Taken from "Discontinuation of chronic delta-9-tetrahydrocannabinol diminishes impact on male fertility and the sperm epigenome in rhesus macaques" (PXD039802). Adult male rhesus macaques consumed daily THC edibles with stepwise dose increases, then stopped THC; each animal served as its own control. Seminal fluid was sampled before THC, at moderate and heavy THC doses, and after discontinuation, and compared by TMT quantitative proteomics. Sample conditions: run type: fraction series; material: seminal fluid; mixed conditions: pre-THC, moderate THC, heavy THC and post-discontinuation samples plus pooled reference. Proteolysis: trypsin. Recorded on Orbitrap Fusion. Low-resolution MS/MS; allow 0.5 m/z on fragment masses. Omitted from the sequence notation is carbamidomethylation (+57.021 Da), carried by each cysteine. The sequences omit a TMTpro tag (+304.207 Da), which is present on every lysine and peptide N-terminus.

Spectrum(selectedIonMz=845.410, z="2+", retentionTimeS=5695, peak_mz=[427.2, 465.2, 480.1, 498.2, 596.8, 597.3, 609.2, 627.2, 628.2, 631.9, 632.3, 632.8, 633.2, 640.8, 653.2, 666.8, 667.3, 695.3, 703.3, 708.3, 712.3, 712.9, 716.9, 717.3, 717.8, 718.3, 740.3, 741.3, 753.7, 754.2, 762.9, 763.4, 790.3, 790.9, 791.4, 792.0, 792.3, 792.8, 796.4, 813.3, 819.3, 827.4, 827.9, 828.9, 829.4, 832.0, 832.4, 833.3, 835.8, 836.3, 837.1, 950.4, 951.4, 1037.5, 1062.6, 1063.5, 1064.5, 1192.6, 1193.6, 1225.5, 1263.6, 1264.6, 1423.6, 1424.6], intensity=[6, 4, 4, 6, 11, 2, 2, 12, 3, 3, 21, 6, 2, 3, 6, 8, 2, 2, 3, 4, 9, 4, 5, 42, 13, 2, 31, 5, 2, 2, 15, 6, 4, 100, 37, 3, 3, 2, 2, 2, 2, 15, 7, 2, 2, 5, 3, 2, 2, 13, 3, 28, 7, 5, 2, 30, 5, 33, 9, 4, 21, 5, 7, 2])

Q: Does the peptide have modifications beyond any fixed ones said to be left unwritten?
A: Nope.

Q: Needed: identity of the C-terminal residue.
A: Phenylalanine, symbol F.

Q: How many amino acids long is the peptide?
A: Length: 12 residues.

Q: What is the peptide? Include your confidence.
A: CSTSPLLEACTF
Certainty: firm, 99%
Other contenders: nothing close

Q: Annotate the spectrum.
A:
427.2	y3
498.2	y4
627.2	y5
1037.5	y9
1225.5	y11
465.2	b1
653.2	b3
1063.5	b7
1192.6	b8
1263.6	b9
1423.6	b10
480.1	y4-H2O
609.2	y5-H2O
819.3	b5-H2O
712.3	a4
740.3	b4 or y6
950.4	y8 or b6
836.3	prec-H2O++
628.2	y5 13C
1064.5	b7 13C
1193.6	b8 13C
1264.6	b9 13C
1424.6	b10 13C

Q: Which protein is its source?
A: Serotransferrin (TF, F7DHR8), residues 684 to 695; the same sequence is also encoded elsewhere (other genes: 1).

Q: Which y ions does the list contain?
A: y3, y4, y5, y9 and y11.